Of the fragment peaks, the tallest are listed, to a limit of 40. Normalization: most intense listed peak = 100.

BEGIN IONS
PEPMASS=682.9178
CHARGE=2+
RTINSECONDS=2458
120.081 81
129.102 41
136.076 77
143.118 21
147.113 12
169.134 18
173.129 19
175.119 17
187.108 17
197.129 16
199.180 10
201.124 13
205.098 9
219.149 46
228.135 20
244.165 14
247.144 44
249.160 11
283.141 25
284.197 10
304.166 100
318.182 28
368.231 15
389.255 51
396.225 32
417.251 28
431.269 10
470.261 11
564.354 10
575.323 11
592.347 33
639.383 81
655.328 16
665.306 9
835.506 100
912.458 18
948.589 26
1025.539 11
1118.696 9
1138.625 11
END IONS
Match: VFGIIPVPANLPK, 0.99
Modified residues: none | Monoisotopic mass: 1363.8228 Da | Intensity explained: 74% | Cleavages seen: 7 of 12
Identified fragments: y8 (835.51), b3 (304.17), y6 (639.38), F immonium (120.08), a4 (389.26), a2 (219.15), b2 (247.14), y1-H2O (129.10), int(PVPANL) (592.35), int(PANL) (396.23), b4 (417.25), int(FGI) (318.18), y9 (948.59), int(PAN) (283.14), int(NL) (228.14), int(PV-CO) (169.13), int(PV) (197.13), y2 (244.17), y1 (147.11), int(GII) (284.20), int(FGII) (431.27), y11 (1118.70), int(FG) (205.10)

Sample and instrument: For digestion, trypsin was used. Mass spectrometer: Q Exactive HF. Fragmentation method: HCD.